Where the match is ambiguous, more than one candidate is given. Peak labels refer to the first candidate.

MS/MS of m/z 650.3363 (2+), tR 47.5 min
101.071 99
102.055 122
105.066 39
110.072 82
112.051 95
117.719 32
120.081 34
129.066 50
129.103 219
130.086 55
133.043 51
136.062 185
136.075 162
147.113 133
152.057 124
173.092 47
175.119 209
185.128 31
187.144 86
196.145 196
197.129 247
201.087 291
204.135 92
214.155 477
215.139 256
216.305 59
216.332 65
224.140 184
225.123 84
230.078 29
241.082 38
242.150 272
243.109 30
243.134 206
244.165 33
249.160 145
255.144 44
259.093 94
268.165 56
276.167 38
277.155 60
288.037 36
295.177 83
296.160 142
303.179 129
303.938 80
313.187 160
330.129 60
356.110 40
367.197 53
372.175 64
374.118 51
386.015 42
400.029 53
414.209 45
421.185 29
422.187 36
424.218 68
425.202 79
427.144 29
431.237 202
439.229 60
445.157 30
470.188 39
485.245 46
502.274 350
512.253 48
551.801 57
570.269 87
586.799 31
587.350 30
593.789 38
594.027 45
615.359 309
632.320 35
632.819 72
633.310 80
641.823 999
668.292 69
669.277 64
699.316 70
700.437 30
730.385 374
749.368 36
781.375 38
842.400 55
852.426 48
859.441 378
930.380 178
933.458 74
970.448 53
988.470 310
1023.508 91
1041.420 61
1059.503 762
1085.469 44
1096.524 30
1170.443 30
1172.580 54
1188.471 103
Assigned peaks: 147.113 y1 | 204.135 y2 | 367.197 y3 | 781.375 y6 | 1023.508 y8 | 512.253 y8²⁺ | 593.789 y9²⁺ | 277.155 b2 | 933.458 b7 | 1096.524 b8 | 129.103 y1-H2O | 130.086 y1-NH3 | 249.160 a2 | 641.823 precursor-NH3²⁺ | 102.055 imm(E) | 136.075 imm(Y)
Best candidate: LYLEREEYGK
Certainty: 0.99
Not ruled out: none
Modified residues: none
Chemical formula: C59H90N14O19
Monoisotopic mass: 1298.6507 Da
Matched intensity: 20%
Order not shown by the fragments: L3-E4, R5-E7
Probable co-eluting peptide: IEEAC(cam)EMYTR/2 at m/z 651.28, with 175.119 y1 | 243.134 b2 | 276.167 y2 | 372.175 b3 | 439.229 y3 | 570.269 y4 | 699.316 y5 | 930.380 y7

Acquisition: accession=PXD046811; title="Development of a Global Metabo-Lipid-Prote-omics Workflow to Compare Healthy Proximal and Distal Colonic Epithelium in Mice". Origin (species): Mus musculus. Recorded for this sample: genotype: wild type; health: healthy. Proteins were cut into peptides with trypsin. Spectra were recorded on Q Exactive HF-X using HCD fragmentation.